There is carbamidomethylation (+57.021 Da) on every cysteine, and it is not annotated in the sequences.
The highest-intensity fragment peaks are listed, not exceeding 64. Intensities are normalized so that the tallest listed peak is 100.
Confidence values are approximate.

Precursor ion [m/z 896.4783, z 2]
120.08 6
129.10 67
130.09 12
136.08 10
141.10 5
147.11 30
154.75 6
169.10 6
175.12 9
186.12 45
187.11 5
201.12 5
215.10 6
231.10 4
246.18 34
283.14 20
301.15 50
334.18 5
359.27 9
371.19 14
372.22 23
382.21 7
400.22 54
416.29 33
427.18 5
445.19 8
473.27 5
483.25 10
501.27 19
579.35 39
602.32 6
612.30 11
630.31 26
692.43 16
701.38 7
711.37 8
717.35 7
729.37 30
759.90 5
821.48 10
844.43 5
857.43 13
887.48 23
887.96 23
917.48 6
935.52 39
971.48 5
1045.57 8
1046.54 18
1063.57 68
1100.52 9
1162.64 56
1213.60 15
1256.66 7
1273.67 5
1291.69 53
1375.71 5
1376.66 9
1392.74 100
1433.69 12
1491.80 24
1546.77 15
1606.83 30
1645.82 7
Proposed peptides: {"GKDVTEVQNEIYGLVK": 0.99}
Modified residues: none | Mass error: +0.3 ppm | Source protein: alpha,alpha-trehalose-phosphate synthase (UDP-forming) (AXG93_2852s1030, A0A176WKJ3) | Protein positions: 379-394 | Measured neutral mass: 1790.942 Da | Order not fixed by the main ion series: G1-K2
Assignments: 129.10 = y1-H2O | 130.09 = y1-NH3 | 136.08 = imm(Y) | 147.11 = y1 | 169.10 = b2-NH3 | 186.12 = b2 | 187.11 = int(DV-CO) | 201.12 = int(VT) | 215.10 = int(DV) | 231.10 = int(TE) | 246.18 = y2 | 283.14 = b3-H2O | 301.15 = b3 | 334.18 = int(IYG) | 359.27 = y3 | 372.22 = a4 | 382.21 = b4-H2O | 400.22 = b4 | 416.29 = y4 | 445.19 = int(DVTE) | 473.27 = a5 | 483.25 = b5-H2O | 501.27 = b5 | 579.35 = y5 | 602.32 = a6 | 612.30 = b6-H2O | 630.31 = b6 | 692.43 = y6 | 701.38 = a7 | 711.37 = b7-H2O | 717.35 = b13 2+ | 729.37 = b7 | 821.48 = y7 | 857.43 = b8 | 887.48 = precursor-H2O 2+ | 887.96 = precursor-NH3 2+ | 935.52 = y8 | 971.48 = b9 | 1045.57 = y9-H2O | 1046.54 = y9-NH3 | 1063.57 = y9 | 1100.52 = b10 | 1162.64 = y10 | 1213.60 = b11 | 1273.67 = y11-H2O | 1291.69 = y11 | 1375.71 = y12-NH3 | 1376.66 = b12 | 1392.74 = y12 | 1433.69 = b13 | 1491.80 = y13 | 1546.77 = b14 | 1606.83 = y14

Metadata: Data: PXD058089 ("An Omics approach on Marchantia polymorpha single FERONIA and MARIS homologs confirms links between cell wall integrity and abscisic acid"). The sample was obtained from Marchantia polymorpha. Recorded for this sample: run type: fraction series; material: thallus with rhizoids; pooled conditions: Tak-1, Tak-2, Mpfer-1, Mpmri-1; extract: strong cation exchange fractionation; fraction: SCX fraction 7. Digestion of the proteins employed trypsin. These are HCD spectra acquired on Q Exactive Plus.